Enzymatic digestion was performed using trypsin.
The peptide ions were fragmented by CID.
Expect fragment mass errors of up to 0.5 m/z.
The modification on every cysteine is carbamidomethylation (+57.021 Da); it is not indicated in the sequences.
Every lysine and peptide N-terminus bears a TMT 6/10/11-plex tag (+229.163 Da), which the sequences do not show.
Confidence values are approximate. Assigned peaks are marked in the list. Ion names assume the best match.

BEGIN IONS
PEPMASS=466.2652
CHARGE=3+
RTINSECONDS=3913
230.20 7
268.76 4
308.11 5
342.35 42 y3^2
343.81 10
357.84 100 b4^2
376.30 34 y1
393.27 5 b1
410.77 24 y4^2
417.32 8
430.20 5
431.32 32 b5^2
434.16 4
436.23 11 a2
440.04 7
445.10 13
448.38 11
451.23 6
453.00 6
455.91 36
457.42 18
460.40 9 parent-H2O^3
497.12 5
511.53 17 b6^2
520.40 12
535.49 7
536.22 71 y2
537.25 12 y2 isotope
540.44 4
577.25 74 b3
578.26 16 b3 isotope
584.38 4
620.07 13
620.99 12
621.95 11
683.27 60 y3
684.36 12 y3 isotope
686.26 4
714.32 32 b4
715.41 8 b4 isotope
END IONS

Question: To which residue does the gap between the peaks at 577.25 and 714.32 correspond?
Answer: Observed 137.07, residue mass 137.06, matched to histidine (H).

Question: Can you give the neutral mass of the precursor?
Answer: 1395.774 Da; that is (m/z − 1.00728) times 3.

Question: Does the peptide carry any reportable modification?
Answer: No, nothing to report.

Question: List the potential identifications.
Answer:
#1 YAIHFCK (very high, 99%)

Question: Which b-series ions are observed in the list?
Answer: b1, b3, b4, b5 and b6.

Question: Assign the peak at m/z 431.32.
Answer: mz=431.32; ion=b5^2; description=the first 5 residues (YAIHF), charge 2+

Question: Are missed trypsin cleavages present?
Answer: No, none.

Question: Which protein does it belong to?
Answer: E3 ubiquitin-protein ligase HERC2 (Herc2, Q4U2R1), residues 4785 to 4791 (not unique: other genes encoding it, 1).